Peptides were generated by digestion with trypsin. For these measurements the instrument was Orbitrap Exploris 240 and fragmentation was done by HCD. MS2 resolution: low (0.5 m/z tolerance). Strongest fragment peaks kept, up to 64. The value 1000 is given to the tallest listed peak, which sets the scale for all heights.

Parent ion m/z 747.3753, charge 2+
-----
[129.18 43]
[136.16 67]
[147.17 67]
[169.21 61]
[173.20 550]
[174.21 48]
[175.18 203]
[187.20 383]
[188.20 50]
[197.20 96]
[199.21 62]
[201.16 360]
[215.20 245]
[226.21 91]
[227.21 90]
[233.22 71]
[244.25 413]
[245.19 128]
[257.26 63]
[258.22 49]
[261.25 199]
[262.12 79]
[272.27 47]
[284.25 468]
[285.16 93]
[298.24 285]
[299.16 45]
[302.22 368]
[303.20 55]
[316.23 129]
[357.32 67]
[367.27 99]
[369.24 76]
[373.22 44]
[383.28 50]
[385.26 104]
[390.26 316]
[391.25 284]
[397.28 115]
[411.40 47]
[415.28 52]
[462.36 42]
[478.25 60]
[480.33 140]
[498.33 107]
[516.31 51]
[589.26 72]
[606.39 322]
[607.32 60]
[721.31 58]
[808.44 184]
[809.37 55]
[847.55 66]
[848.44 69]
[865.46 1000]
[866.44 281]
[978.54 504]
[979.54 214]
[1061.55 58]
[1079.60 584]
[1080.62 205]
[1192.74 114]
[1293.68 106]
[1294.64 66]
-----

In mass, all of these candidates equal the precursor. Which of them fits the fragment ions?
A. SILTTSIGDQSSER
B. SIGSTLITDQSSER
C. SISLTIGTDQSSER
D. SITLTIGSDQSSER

D, which is SITLTIGSDQSSER.

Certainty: very strong
Fragment assignments: 173.20: a2, 175.18: y1, 201.16: b2, 284.25: b3-H2O, 302.22: b3, 373.22: y3-H2O, 391.25: y3, 397.28: b4-H2O, 415.28: b4, 478.25: y4, 498.33: b5-H2O, 516.31: b5, 589.26: y5-NH3, 606.39: y5, 607.32: y5 iso1, 721.31: y6, 808.44: y7, 809.37: y7 iso1, 847.55: y8-H2O, 848.44: y8-NH3, 865.46: y8, 866.44: y8 iso1, 978.54: y9, 979.54: y9 iso1, 1061.55: y10-H2O, 1079.60: y10, 1080.62: y10 iso1, 1192.74: y11, 1293.68: y12, 1294.64: y12 iso1